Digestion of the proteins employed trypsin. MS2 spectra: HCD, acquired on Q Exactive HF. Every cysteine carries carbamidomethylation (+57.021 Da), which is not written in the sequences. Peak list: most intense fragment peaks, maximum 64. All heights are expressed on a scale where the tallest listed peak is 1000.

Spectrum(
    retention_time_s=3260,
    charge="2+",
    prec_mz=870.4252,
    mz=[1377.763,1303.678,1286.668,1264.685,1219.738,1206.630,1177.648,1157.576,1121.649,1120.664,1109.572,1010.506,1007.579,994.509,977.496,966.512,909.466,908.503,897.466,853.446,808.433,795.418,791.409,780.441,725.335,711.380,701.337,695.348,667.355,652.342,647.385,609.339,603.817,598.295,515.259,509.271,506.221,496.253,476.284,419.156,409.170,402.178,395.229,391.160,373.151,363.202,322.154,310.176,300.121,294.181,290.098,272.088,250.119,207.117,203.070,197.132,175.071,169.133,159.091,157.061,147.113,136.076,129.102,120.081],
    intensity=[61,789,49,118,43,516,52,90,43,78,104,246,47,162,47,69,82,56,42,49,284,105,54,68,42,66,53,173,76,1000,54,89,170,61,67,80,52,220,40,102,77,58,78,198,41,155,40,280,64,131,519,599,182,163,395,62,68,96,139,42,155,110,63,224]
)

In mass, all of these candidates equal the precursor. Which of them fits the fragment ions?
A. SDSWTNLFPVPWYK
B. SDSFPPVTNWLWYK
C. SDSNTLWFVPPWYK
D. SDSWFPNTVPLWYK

B, peptide SDSFPPVTNWLWYK. A count of matched b and y ions gives 6 for A, 14 for B, 5 for C and 7 for D.

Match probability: 0.99
Labelled peaks: 652.342 [y10(2+)], 1303.678 [y10], 272.088 [b3-H2O], 290.098 [b3], 1206.630 [y9], 203.070 [b2], 310.176 [y2], 1010.506 [y7], 120.081 [F immonium], 496.253 [y3], 695.348 [internal PPVTNW], 603.817 [y9(2+)], 147.113 [y1], 159.091 [W immonium], 294.181 [internal PPV], 136.076 [Y immonium], 795.418 [y5], 1109.572 [y8], 419.156 [b4-H2O], 609.339 [y4], 909.466 [y6], 509.271 [internal PPVTN], 395.229 [internal PPVT], 175.071 [a2], 515.259 [internal TNWL], 711.380 [internal PVTNWL], 129.102 [y1-H2O], 598.295 [internal PVTNW], 402.178 [internal TNW], 1286.668 [y10-NH3]